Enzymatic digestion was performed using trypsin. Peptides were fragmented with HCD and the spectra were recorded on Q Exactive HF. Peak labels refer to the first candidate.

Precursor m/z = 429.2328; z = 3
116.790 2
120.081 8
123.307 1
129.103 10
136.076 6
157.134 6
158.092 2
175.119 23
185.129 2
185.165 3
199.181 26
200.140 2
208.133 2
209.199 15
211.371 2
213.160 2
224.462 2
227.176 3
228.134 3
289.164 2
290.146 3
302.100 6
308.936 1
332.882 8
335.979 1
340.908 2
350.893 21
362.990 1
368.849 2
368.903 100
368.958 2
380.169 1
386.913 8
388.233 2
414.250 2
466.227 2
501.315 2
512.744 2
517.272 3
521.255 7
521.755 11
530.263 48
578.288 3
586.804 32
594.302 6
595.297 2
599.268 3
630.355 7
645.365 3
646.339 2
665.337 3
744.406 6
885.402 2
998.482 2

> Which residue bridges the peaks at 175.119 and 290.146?
Subtraction gives 115.027, which matches the residue mass of aspartate (D) (115.027).

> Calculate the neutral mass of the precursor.
M = (m/z − 1.00728) × 3 = 1284.677 Da.

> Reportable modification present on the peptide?
Negative.

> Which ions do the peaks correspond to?
158.092 -> y1-NH3; 175.119 -> y1; 199.181 -> a2; 227.176 -> b2; 290.146 -> y2; 517.272 -> y4; 521.255 -> y8-H2O++; 530.263 -> y8++; 578.288 -> y9-NH3++; 586.804 -> y9++

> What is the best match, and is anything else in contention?
LLQREENLDR, probability 0.99

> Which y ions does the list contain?
y1, y2, y4, y8 and y9.

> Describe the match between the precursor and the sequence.
Error in ppm: -1.6 (calculated m/z 429.2335).

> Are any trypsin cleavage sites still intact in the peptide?
The number of missed sites is 1: after R4.